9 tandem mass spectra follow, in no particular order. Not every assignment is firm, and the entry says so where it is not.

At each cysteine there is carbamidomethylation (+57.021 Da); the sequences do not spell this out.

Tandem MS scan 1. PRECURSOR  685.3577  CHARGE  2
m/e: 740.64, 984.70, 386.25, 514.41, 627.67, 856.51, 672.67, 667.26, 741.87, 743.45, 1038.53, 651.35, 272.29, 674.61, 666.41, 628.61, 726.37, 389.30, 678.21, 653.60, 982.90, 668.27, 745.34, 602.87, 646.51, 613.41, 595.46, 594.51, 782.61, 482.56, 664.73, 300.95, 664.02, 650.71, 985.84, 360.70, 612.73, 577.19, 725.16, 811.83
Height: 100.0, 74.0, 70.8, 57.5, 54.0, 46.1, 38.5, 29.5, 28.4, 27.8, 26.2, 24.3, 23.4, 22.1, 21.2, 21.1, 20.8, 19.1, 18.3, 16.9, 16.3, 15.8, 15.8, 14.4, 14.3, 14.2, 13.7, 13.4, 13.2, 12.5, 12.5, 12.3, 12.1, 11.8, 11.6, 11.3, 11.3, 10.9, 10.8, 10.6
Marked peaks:
272.29  y2+ +PR
386.25  y3+ +N
514.41  y4+ +Q
627.67  y5+ +L
740.64  y6+ +L
389.30  b4+
743.45  b7+ +QIL
856.51  b8+ +L
984.70  b9+ +Q
613.41  b6-NH3+
726.37  b7-NH3+
628.61  y5+ isotope
985.84  b9+ isotope
Peptide matches:
* N(deam)GTDQILLQNPR	0.80
* NGTDQ(deam)ILLQNPR	0.15
Same sequence; the site is what is uncertain.

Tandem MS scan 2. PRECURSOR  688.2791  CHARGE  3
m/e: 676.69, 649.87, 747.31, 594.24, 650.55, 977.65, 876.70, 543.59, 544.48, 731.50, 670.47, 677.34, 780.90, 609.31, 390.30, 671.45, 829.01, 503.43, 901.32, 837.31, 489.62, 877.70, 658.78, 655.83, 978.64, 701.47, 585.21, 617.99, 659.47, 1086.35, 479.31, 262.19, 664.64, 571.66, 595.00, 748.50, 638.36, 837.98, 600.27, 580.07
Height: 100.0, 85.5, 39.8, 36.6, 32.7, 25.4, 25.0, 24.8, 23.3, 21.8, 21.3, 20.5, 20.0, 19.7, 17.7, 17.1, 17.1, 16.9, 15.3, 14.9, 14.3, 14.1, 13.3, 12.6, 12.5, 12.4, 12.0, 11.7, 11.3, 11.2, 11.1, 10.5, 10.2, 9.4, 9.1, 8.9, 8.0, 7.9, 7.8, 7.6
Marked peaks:
262.19  y2+ +DK
390.30  y3+ +Q
503.43  y4+ +L
747.31  y6+ +DE
876.70  y7+ +E
977.65  y8+ +T
489.62  y8++
617.99  y10++ +QQ(deam)
701.47  b5+
1086.35  b8+ +QQQ(deam)
594.24  b9++ +T
658.78  b10++ +E
780.90  b12++ +DE
837.31  b13++ +L
901.32  b14++ +Q
731.50  b6-H3PO4+
649.87  b10-H2O++
655.83  prec-H3PO4+++
748.50  y6+ isotope
877.70  y7+ isotope
978.64  y8+ isotope
Peptide matches:
* FQS(ph)EEQQQ(deam)TEDELQDK	0.50
* FQS(ph)EEQQ(deam)QTEDELQDK	0.35
* FQS(ph)EEQ(deam)QQTEDELQDK	0.10
* FQ(deam)S(ph)EEQQQTEDELQDK	0.05
Same sequence; the site is what is uncertain.

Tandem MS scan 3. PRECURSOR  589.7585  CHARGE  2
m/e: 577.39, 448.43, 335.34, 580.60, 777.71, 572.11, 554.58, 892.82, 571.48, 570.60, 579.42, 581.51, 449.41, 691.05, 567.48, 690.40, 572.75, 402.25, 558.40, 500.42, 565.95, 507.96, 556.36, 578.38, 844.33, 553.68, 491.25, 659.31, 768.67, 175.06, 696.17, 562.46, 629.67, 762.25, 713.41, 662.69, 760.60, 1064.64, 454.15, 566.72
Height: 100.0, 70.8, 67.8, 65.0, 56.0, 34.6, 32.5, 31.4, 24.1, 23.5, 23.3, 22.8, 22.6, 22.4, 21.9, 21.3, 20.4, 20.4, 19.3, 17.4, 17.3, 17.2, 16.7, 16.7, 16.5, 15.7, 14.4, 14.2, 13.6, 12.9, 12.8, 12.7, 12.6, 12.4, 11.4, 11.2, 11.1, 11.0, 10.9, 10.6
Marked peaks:
175.06  y1+ +R
335.34  y2+ +C
448.43  y3+ +I
577.39  y4+ +E
690.40  y5+ +L
777.71  y6+ +S
892.82  y7+ +D
402.25  b4+
844.33  b8+
760.60  y6-NH3+
713.41  b7-H2O+
580.60  prec-H2O++
449.41  y3+ isotope
578.38  y4+ isotope
Peptide matches:
* N(deam)GNDSLEICR	0.80
* NGN(deam)DSLEICR	0.20
Same sequence; the site is what is uncertain.

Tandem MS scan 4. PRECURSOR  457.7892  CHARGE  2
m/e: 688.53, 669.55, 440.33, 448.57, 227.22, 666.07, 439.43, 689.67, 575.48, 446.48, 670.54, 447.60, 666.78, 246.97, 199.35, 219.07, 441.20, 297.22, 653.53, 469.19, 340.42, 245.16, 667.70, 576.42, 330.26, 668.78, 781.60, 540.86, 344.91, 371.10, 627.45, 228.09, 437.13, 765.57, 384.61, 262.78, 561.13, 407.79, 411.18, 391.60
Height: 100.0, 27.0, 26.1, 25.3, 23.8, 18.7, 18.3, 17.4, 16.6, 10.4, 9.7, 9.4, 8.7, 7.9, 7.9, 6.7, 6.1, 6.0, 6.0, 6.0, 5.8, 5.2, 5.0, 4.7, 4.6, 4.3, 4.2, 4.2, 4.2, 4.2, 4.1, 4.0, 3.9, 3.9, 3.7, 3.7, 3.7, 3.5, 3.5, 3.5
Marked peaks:
446.48  y4+
575.48  y5+ +E
688.53  y6+ +L
344.91  y6++
227.22  b2+ +IL
340.42  b3+ +L
627.45  b6+ +ESA
199.35  a2+
576.42  y5+ isotope
689.67  y6+ isotope
Peptide matches:
* ILLESAIR	0.65
* something else	0.35

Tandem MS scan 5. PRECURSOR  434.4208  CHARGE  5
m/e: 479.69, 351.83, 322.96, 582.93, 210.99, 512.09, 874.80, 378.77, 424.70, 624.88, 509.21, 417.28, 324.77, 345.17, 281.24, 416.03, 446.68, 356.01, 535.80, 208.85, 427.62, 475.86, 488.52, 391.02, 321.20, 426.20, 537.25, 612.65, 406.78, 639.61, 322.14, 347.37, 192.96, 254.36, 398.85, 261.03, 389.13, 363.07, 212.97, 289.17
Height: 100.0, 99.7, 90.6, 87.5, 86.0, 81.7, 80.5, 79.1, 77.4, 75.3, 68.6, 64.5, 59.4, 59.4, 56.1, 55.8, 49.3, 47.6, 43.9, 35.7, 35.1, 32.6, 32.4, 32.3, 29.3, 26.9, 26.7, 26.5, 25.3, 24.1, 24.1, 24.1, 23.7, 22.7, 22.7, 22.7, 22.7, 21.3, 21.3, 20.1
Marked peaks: none made
Peptide matches: unidentified

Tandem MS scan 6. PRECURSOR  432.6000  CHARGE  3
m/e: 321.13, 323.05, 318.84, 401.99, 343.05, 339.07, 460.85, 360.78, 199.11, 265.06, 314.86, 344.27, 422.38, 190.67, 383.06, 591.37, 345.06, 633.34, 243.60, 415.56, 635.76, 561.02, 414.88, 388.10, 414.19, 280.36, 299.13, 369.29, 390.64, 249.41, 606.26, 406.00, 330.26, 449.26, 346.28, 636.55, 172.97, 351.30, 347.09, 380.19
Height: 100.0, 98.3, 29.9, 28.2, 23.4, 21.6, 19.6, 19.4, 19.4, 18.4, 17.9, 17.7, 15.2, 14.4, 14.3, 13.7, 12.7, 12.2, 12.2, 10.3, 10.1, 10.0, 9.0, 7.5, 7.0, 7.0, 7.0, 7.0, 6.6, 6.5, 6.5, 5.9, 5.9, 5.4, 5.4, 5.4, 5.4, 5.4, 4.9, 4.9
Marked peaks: none made
Peptide matches: not identified

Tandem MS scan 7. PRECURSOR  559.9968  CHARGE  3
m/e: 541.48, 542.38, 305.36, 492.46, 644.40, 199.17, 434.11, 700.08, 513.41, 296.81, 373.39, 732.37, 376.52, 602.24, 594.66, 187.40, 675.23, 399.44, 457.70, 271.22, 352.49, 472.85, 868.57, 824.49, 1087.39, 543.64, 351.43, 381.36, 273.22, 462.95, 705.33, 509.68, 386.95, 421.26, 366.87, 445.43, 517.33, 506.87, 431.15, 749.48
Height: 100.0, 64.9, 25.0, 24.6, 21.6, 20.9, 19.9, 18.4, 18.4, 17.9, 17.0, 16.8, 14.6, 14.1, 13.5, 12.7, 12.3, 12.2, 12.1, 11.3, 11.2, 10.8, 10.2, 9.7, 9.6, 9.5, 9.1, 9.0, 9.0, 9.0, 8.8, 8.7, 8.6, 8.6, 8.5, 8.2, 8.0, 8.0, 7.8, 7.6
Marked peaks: none made
Peptide matches: no reliable match

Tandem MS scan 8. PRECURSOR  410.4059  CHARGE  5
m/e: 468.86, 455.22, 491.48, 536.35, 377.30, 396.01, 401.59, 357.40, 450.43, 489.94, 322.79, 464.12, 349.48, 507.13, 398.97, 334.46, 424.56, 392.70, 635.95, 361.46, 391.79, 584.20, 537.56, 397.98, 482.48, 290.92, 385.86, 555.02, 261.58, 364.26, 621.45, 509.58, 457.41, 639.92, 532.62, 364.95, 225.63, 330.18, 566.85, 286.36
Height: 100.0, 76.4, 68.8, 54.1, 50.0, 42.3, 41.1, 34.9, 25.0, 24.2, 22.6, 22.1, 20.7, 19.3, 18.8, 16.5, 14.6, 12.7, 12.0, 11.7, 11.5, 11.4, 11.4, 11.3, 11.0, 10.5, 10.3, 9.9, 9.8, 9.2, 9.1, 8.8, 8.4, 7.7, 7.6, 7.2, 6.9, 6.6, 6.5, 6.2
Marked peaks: none made
Peptide matches: no reliable match

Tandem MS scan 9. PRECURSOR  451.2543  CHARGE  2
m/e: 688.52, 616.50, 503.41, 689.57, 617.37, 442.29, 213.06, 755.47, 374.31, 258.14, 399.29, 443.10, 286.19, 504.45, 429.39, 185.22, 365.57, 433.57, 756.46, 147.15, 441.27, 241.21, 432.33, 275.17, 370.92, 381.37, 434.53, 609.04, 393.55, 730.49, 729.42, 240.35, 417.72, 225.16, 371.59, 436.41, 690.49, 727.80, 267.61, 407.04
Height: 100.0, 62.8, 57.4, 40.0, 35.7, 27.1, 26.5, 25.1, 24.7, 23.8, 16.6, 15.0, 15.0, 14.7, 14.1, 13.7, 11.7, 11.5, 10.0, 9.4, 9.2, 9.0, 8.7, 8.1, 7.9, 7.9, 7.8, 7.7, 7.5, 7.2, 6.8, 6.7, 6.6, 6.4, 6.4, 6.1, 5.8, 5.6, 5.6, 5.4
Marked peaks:
147.15  y1+ +K
275.17  y2+ +Q
374.31  y3+ +V
503.41  y4+ +E
616.50  y5+ +L
729.42  y6+ +L
365.57  y6++
286.19  b3+ +N(deam)GL
399.29  b4+ +L
755.47  b7+ +EVQ
381.37  b4-H2O+
258.14  a3+ or y2-NH3+
442.29  prec-H2O++
504.45  y4+ isotope
756.46  b7+ isotope
Peptide matches:
* N(deam)GLLEVQK	0.99
Formula: C39H68N10O14

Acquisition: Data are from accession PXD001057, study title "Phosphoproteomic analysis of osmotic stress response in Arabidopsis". The sample was sourced from Arabidopsis thaliana. Spectra from LTQ Orbitrap. Fragment masses are of low resolution, good to about 0.5 m/z.